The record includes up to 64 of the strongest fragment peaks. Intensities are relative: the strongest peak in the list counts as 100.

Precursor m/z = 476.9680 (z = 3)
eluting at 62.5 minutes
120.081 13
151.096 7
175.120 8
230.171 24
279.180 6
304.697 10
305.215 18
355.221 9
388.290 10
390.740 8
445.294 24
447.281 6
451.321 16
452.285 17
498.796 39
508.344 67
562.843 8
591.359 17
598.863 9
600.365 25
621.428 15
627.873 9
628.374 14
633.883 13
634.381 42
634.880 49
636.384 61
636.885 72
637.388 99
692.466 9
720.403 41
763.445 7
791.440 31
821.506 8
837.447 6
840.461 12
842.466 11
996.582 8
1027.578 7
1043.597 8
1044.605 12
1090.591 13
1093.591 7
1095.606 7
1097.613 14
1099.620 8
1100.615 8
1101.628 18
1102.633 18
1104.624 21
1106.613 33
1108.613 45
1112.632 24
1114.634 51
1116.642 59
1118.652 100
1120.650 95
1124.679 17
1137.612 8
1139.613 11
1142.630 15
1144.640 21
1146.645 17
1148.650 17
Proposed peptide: [+304.2071]-FREAIGK[+304.2071]
Certainty: 50%
Could also be: [+304.2071]-FREALGK[+304.2071] - 50%
I/L variants: identical fragment masses.
Measured neutral mass: 1427.882 Da
Fragment assignments (first sequence):
120.081 13 imm(F)
151.096 7 ?
175.120 8 ?
230.171 24 ?
279.180 6 ?
304.697 10 b2 2+
305.215 18 intact tag
355.221 9 ?
388.290 10 ?
390.740 8 ?
445.294 24 ?
447.281 6 ?
451.321 16 y1
452.285 17 b1
498.796 39 ?
508.344 67 y2
562.843 8 ?
591.359 17 b2-NH3
598.863 9 ?
600.365 25 ?
621.428 15 y3
627.873 9 ?
628.374 14 ?
633.883 13 ?
634.381 42 ?
634.880 49 ?
636.384 61 ?
636.885 72 ?
637.388 99 ?
692.466 9 y4
720.403 41 b3-NH3
763.445 7 ?
791.440 31 b4-NH3
821.506 8 y5
837.447 6 ?
840.461 12 ?
842.466 11 ?
996.582 8 ?
1027.578 7 ?
1043.597 8 ?
1044.605 12 ?
1090.591 13 ?
1093.591 7 ?
1095.606 7 ?
1097.613 14 ?
1099.620 8 ?
1100.615 8 ?
1101.628 18 ?
1102.633 18 ?
1104.624 21 ?
1106.613 33 ?
1108.613 45 ?
1112.632 24 ?
1114.634 51 ?
1116.642 59 ?
1118.652 100 ?
1120.650 95 ?
1124.679 17 ?
1137.612 8 ?
1139.613 11 ?
1142.630 15 ?
1144.640 21 ?
1146.645 17 ?
1148.650 17 ?

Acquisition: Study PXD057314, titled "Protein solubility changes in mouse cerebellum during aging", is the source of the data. The sample under study is from Mus musculus. Proteins were cut into peptides with trypsin. Fragmentation was carried out by HCD, with Orbitrap Exploris 480 as the instrument.